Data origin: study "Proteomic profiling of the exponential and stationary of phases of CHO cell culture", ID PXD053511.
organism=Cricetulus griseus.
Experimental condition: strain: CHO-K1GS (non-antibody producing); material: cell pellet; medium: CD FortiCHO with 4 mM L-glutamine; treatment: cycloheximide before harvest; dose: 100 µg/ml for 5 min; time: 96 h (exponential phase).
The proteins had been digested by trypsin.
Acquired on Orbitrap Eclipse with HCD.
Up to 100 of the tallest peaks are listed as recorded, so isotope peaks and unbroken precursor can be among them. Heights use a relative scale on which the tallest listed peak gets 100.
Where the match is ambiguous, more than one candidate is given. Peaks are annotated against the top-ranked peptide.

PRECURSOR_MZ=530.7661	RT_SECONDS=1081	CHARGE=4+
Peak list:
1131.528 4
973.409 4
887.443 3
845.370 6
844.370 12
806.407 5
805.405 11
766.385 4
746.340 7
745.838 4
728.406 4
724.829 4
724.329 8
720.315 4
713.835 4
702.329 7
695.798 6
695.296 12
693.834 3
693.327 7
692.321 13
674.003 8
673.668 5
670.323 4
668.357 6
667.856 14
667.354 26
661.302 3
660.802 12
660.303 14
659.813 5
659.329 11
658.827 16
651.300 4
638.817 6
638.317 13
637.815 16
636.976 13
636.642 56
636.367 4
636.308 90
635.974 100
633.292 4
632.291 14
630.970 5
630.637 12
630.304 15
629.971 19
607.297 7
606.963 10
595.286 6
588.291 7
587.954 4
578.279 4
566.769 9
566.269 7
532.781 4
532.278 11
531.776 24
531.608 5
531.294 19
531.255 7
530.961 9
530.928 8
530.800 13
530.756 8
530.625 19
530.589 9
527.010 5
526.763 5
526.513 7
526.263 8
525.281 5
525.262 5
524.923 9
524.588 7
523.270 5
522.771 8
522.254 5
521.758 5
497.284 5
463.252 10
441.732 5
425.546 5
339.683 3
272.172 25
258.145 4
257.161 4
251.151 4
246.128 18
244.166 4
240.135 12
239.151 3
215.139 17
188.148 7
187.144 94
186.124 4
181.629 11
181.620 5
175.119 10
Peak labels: a2+ = 187.144 | a2+ M+1 = 188.148 | b2+ = 215.139 | y2-H2O+ = 257.161 | y2-NH3+ = 258.145 | y11+++ = 425.546 | y4+ = 463.252 | y9-H2O++ = 522.771 | y9-H2O++ M+1 = 523.270 | parent-H2O++++ = 526.263 | parent-NH3++++ = 526.513 | parent-NH3++++ M+1 = 526.763 | parent-NH3++++ M+2 = 527.010 | y5+ = 578.279 | y15+++ = 587.954 | y15+++ M+1 = 588.291 | y16+++ = 606.963 | y16+++ M+1 = 607.297 | y17+++ = 635.974 | y17+++ M+1 = 636.308 | y17+++ M+2 = 636.642 | y17+++ M+3 = 636.976 | y11++ = 637.815 | y11++ M+1 = 638.317 | y11++ M+2 = 638.817 | y18+++ = 673.668 | y18+++ M+1 = 674.003 | y6+ = 692.321 | y6+ M+1 = 693.327 | y12++ = 702.329 | y13++ = 766.385 | y7+ = 805.405 | y7+ M+1 = 806.407
ID: TLSGTEKEPDEKLNDTSQK
Conf.: 0.99
Runners-up: none in contention
Elemental formula: C87H146N24O37
Source protein: Zinc finger protein 106 (Znf106, G3H0X4)
Residues: 535-553
Organism: Cricetulus griseus
Residues whose order the peaks leave open: T5-E6, P9-K12, T16-K19